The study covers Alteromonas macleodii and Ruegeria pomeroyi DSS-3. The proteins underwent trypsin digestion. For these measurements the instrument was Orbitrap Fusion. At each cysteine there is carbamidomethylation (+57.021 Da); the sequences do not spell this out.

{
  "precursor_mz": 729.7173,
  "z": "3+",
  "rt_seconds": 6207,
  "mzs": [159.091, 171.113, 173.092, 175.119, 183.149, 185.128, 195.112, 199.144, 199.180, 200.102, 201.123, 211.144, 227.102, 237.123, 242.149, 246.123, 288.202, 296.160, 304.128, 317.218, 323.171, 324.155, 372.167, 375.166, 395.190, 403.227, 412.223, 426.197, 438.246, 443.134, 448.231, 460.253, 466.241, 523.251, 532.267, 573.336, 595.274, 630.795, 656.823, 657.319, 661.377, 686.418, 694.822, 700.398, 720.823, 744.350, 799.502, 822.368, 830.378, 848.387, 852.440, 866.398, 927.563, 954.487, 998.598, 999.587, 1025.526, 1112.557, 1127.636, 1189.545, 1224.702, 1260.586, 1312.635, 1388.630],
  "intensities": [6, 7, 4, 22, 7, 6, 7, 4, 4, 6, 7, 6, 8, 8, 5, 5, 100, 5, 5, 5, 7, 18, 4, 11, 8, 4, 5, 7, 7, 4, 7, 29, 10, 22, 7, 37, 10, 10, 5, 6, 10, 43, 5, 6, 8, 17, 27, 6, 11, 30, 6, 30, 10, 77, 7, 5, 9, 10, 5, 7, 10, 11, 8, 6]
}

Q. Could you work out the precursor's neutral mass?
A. The neutral mass is 2186.130 Da, from (m/z − 1.00728) × 3.

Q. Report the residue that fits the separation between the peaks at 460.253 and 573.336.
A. The two peaks differ by 113.083; this matches leucine or isoleucine (L/I), residue mass 113.084.

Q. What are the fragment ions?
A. y1 +R = 175.119, y2 +I = 288.202, y3 +D = 403.227, y4 +G = 460.253, y5 +L = 573.336, y6 +I = 686.418, y7 +L = 799.502, y8 +Q = 927.563, y9 +A = 998.598, y10 +E = 1127.636, y11 +P = 1224.702, y12(2+) +P = 661.377, b2 +AV = 171.113, b3 +A = 242.149, b5 +SH = 466.241, b9 = 866.398, b12 +PPE = 1189.545, b12(2+) = 595.274, b13 +A = 1260.586, b13(2+) = 630.795, b14 +Q = 1388.630, b14(2+) = 694.822, y16-H2O(2+) = 852.440, b5-H2O = 448.231, b9-H2O = 848.387, a5 = 438.246, internal PP = 195.112, internal AQ = 200.102, internal PE = 227.102, internal TPP = 296.160, internal PPE = 324.155, internal PPEA = 395.190, internal PEAQ = 426.197, internal PPEAQ = 523.251

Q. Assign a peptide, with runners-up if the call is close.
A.
* AVASHPDSTPPEAQLILGDIR: 0.99

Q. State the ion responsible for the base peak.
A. m/z 288.202: y2, the last 2 residues (IR), charge 1+.

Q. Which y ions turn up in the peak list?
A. y1, y2, y3, y4, y5, y6, y7, y8, y9, y10, y11 and y12.

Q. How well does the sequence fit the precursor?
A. theoretical_mz=729.7183; error=-1.4 ppm.

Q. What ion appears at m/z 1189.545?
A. For m/z 1189.545, the assignment is b12: the first 12 residues (AVASHPDSTPPE), charge 1+.